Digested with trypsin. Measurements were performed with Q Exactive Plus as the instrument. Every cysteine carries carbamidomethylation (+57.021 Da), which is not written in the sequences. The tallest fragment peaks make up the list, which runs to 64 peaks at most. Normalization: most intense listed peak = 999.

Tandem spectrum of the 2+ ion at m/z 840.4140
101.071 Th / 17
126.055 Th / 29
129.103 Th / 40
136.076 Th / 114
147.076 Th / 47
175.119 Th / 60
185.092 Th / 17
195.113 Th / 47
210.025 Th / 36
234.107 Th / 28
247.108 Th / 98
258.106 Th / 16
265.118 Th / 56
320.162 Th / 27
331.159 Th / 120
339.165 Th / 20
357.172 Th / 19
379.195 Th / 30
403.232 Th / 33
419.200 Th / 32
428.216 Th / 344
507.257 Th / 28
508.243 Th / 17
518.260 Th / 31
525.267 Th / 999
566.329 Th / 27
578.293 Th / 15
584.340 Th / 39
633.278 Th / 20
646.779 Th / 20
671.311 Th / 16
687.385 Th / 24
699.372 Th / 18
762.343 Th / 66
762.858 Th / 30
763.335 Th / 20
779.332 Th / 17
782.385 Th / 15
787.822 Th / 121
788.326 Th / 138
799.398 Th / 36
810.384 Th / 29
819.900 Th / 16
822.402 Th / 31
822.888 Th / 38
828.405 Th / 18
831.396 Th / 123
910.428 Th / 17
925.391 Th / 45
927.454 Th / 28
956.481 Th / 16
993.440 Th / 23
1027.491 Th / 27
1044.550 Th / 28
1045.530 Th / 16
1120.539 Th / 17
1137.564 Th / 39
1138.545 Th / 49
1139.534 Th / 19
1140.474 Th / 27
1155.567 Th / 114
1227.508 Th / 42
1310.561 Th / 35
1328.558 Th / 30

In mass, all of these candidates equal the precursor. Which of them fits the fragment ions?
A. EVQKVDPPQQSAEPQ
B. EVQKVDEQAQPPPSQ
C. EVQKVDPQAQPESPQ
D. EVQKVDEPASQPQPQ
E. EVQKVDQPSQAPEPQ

B, EVQKVDEQAQPPPSQ. For the b and y ions, the match counts are 4 for A, 13 for B, 5 for C, 5 for D and 4 for E.

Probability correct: 0.99
Assigned peaks: imm(Q) = 101.071, y1 = 147.076, int PS = 185.092, int PP = 195.113, y2 = 234.107, int EQ = 258.106, y3 = 331.159, b3-H2O = 339.165, b3 = 357.172, int PPPS = 379.195, y4 = 428.216, y5-H2O = 507.257, y5-NH3 = 508.243, y5 = 525.267, b5-H2O = 566.329, b10++ = 578.293, b5 = 584.340, b6 = 699.372, b7-H2O = 810.384, b7 = 828.405, precursor-H2O++ = 831.396, b8 = 956.481, b9 = 1027.491, b10-H2O = 1137.564, b10-NH3 = 1138.545, b10 = 1155.567